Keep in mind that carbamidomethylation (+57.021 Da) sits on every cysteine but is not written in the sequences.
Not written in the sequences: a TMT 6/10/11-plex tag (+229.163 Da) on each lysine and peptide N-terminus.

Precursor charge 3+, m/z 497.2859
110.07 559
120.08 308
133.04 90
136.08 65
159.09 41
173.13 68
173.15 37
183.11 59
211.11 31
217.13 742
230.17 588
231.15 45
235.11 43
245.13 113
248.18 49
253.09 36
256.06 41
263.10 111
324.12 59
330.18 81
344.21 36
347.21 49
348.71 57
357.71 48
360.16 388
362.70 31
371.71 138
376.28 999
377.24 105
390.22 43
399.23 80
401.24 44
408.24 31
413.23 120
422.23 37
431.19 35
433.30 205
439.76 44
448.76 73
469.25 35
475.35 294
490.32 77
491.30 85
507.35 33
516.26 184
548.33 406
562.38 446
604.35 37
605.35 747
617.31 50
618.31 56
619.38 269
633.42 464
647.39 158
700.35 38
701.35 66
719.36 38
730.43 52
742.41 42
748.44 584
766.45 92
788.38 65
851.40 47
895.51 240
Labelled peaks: y1 +K at 376.28, y2 +N(+0.98) at 491.30, y3 +G at 548.33, y4 +V at 647.39, y5 +T at 748.44, b1 +F at 377.24, b2 +I at 490.32, b3 +N(+0.98) at 605.35, b4 +H at 742.41, b4(2+) at 371.71, b5(2+) +T at 422.23, y5-H2O at 730.43, b4-H2O(2+) at 362.70, b5-H2O(2+) at 413.23, int. N(+0.98)H at 253.09, imm(H) at 110.07, imm(F) at 120.08, tag ion at 230.17
Peptide candidates:
- FIN(+0.98)HTVGN(+0.98)K - 0.99
Mods: deamidation on N3 and deamidation on N8
Theoretical neutral mass: 1488.8342 Da
Precursor mass error: +1.1 ppm
Protein's organism: Mus musculus
Measured neutral mass: 1488.836 Da
Residues whose order the peaks leave open: none

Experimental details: The analysed material came from Mus musculus. Sample conditions: strain: C57BL/6J; material: pancreatic islets.